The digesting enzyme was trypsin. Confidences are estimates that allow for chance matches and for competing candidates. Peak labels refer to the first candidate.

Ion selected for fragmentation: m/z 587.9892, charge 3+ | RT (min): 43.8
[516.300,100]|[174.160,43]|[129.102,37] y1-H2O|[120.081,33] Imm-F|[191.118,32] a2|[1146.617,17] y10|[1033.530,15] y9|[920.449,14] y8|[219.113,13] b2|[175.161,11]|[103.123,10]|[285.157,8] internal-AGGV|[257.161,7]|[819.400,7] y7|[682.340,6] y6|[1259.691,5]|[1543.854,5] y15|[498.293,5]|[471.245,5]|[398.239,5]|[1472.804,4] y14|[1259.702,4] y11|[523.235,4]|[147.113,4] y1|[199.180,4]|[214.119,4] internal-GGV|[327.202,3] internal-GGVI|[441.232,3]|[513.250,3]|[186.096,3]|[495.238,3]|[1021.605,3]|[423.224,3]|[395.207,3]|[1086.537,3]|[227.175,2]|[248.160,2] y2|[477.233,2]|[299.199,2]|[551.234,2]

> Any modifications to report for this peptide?
Nope.

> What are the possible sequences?
AFAGGVIIITHSAEFTK
Posterior probability: 99%

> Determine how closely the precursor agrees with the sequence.
-0.2 ppm, based on a calculated m/z of 587.9893.

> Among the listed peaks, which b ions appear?
b2.